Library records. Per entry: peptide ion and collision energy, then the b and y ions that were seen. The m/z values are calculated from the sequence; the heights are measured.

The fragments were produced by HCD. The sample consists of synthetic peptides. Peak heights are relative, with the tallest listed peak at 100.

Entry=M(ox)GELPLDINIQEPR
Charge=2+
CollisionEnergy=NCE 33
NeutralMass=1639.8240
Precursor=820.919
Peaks
175.119|3 y1
205.064|59 b2
272.172|26 y2
334.107|90 b3
447.191|11 b4
529.273|8 y4
544.244|2 b5
597.828|11 y10++
642.357|5 y5
654.370|3 y11++
657.328|2 b6
756.400|15 y6
772.355|1 b7
869.484|18 y7
885.439|1 b8
984.511|14 y8
999.482|1 b9
1097.595|7 y9
1112.566|1 b10
1194.648|100 y10
1307.732|12 y11
1436.774|1 y12
1493.796|1 y13

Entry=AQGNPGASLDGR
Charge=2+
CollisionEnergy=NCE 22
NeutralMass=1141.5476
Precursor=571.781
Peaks
200.103|39 b2
232.140|10 y2
257.124|7 b3
347.167|14 y3
371.167|47 b4
386.701|20 y8++
443.723|4 y9++
460.251|5 y4
468.220|2 b5
472.233|4 y10++
525.242|2 b6
536.263|8 y11++
547.283|17 y5
596.279|4 b7
618.321|4 y6
675.342|7 y7
683.311|2 b8
772.395|100 y8
796.395|5 b9
886.438|6 y9
911.422|4 b10
943.459|51 y10

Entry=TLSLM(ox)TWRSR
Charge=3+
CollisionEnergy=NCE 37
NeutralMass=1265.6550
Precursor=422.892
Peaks
175.119|100 y1
215.139|38 b2
262.151|27 y2
302.171|3 b3
302.669|27 y4++
353.193|32 y5++
418.252|7 y3
426.711|8 y6++
483.253|8 y7++
526.769|49 y8++
604.331|8 y4
705.379|17 y5

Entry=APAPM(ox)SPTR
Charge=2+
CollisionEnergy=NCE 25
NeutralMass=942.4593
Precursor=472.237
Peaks
169.097|35 b2
175.119|43 y1
240.134|37 b3
352.673|95 y6++
388.192|25 y7++
436.718|100 y8++
460.251|23 y4
704.340|65 y6
775.377|48 y7

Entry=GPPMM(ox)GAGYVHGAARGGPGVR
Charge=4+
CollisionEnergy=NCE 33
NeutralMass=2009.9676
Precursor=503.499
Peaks
155.081|46 b2
175.119|19 y1
252.134|12 b3
345.525|25 y11+++
432.902|3 y13+++
449.254|38 y10++
451.909|3 y14+++
475.588|3 y15+++
485.283|4 y5
494.596|11 y16+++
517.784|43 y11++
543.607|19 y17+++
567.318|21 y12++
587.287|20 y18+++
619.638|100 y19+++
648.850|10 y13++
677.360|53 y14++
712.879|13 y15++
741.390|88 y16++
814.907|39 y17++
880.428|9 y18++

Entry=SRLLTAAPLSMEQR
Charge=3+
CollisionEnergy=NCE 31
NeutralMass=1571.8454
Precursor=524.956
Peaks
175.119|8 y1
303.178|14 y2
321.700|4 b6++
357.219|10 b7++
357.224|10 b3
405.745|6 b8++
430.718|43 y7++
432.220|10 y3
466.237|2 y8++
563.261|16 y4
571.356|6 b5
642.393|48 b6
650.293|97 y5
665.363|1 y12++
713.430|100 b7
763.377|35 y6
860.429|50 y7
923.567|4 b9
1010.599|1 b10

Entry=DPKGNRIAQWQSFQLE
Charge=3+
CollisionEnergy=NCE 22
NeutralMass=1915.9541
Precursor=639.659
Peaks
148.060|33 y1
213.087|1 b2
261.145|47 y2
389.203|5 y3
490.767|2 b9++
536.271|2 y4
583.807|4 b10++
647.836|18 b11++
691.352|23 b12++
764.886|25 b13++
828.916|100 b14++
852.469|4 b8
852.944|1 y14++
885.458|26 b15++

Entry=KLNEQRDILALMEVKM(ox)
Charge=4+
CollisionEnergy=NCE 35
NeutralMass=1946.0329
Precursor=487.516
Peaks
166.053|14 y1
197.112|1 y3++
242.186|3 b2
243.140|1 b4++
261.633|1 y4++
294.148|43 y2
327.153|13 y5++
356.229|1 b3
383.696|2 y6++
385.219|1 b6++
393.217|31 y3
442.733|35 b7++
485.272|15 b4
499.275|46 b8++
522.259|37 y4
555.817|51 b9++
591.336|100 b10++
647.878|23 b11++
653.300|25 y5
713.398|1 b12++
766.384|2 y6
769.432|1 b6
777.919|1 b13++
827.453|1 b14++
837.421|1 y7
884.458|1 b7
997.543|2 b8
1110.627|1 b9
1181.664|2 b10

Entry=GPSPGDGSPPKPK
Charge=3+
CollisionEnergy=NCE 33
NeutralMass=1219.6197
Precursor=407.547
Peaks
147.113|17 y1
155.081|86 b2
242.114|45 b3
244.166|100 y2
283.687|39 y5++
372.261|7 y3
469.313|57 y4
490.264|49 y10++
511.215|10 b6
533.780|14 y11++
566.366|98 y5
710.420|19 y7
825.446|16 y8
882.468|37 y9

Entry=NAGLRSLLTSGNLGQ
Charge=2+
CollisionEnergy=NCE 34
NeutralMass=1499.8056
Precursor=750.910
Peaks
147.076|82 y1
186.087|29 b2
204.098|83 y2
243.109|13 b3
317.182|19 y3
356.193|4 b4
356.709|3 b7++
413.251|3 b8++
463.775|6 b9++
488.246|3 y5
512.294|13 b5
535.801|3 b11++
592.823|7 b12++
599.326|9 b6
649.365|17 b13++
676.326|4 y7
712.410|30 b7
825.494|70 b8
926.542|40 b9
1013.574|16 b10
1070.595|39 b11
1145.627|7 y11
1184.638|100 b12
1258.711|3 y12
1297.722|26 b13
1315.733|8 y13
1354.744|34 b14

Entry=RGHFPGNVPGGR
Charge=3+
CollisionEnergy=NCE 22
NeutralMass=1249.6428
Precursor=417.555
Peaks
175.119|1 y1
176.098|1 b3++
193.611|23 y4++
232.140|1 y2
243.145|2 y5++
249.632|7 b4++
289.162|4 y3
298.159|2 b5++
326.669|10 b6++
351.189|15 b3
377.204|39 y8++
383.691|64 b7++
386.215|100 y4
433.225|44 b8++
450.738|6 y9++
481.751|1 b9++
485.283|5 y5
498.257|34 b4
599.326|6 y6
652.331|2 b6
656.347|8 y7
753.400|9 y8
766.374|13 b7
865.443|5 b8

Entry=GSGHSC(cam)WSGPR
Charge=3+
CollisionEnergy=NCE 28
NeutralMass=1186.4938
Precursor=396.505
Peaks
136.589|2 y2++
145.061|8 b2
175.119|14 y1
208.616|4 y4++
272.172|12 y2
329.193|61 y3
339.141|6 b4
386.645|6 b7++
416.225|100 y4
430.161|2 b8++
493.717|4 y8++
522.227|10 y9++
565.743|4 y10++
586.204|12 b6
602.305|15 y5
762.335|4 y6
772.283|3 b7
849.367|9 y7

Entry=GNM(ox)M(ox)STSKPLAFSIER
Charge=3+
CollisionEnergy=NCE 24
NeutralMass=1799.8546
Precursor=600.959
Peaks
172.072|23 b2
175.119|11 y1
252.642|3 y4++
304.162|7 y2
319.107|32 b3
326.177|20 y5++
361.695|4 y6++
417.246|20 y3
435.178|7 b8++
466.142|16 b4
466.764|100 y8++
483.705|5 b9++
504.278|68 y4
530.811|21 y9++
540.247|10 b10++
553.174|7 b5
575.765|15 b11++
624.851|45 y11++
649.299|4 b12++
651.346|95 y5
654.222|7 b6
668.367|96 y12++
722.383|87 y6
741.254|11 b7
741.885|100 y13++
815.402|43 y14++
835.467|21 y7
869.349|12 b8
932.520|61 y8
1079.486|2 b10
1150.523|3 b11

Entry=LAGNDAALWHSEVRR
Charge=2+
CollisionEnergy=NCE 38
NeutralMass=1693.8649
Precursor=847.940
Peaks
175.119|81 y1
185.128|40 b2
242.150|10 b3
430.288|9 y3
471.220|10 b5
485.254|13 y7++
577.315|17 y9++
612.833|100 y10++
646.363|14 y5
783.422|21 y6
969.501|15 y7